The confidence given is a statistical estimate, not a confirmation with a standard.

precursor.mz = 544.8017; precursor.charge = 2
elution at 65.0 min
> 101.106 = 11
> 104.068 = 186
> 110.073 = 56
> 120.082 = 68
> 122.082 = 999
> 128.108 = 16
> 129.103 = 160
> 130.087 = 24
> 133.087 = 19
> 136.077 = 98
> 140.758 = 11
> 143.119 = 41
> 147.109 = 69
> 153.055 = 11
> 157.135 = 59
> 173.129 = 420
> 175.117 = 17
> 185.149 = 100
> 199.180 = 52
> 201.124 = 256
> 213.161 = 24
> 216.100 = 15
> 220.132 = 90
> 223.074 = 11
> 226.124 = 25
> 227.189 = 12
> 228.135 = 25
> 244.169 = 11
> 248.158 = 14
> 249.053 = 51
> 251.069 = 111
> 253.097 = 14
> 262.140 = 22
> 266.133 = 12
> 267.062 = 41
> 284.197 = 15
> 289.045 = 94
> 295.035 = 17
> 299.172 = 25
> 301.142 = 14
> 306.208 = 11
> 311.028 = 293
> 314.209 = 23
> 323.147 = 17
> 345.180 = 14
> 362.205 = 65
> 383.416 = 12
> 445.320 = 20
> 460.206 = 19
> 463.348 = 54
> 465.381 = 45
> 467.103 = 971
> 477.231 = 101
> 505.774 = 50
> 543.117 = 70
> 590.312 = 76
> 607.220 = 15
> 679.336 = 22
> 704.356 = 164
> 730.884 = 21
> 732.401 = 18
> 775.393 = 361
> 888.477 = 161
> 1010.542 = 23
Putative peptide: SLIANLDNTK
Est. probability: 99%
Mods: none
Precursor mass error: +1.4 ppm
Intensity explained: 32%
Cleavages seen: 7 of 9
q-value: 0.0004
Peak annotations:
ion	m/z
y2 +TK	248.16
y3 +N	362.21
y4 +D	477.23
y5 +L	590.31
y6 +N	704.36
y7 +A	775.39
y8 +I	888.48
b2 +SL	201.12
b3 +I	314.21
y1-H2O	129.10
y1-NH3	130.09
y3-NH3	345.18
y4-NH3	460.21
a2	173.13
internal IAN	299.17
immonium K	101.11

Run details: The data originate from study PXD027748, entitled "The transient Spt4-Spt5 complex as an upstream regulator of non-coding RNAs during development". The sample was obtained from Paramecium tetraurelia. Anti-FLAG M2 agarose immunoprecipitation from whole-cell lysates, glycine or 3xFLAG peptide elution; TCEP reduction, MMTS blocking, trypsin digestion; nanoACQUITY RP-18 nano-LC, 160 min ACN gradient, Q Exactive data-dependent MS/MS. Recorded for this sample: material: whole-cell extract; time: beginning of sexual cycle (meiosis); medium: WGP medium, then starved; extract: anti-FLAG immunoprecipitate. The proteins were cleaved with trypsin. What were the spectra measured on? Q Exactive.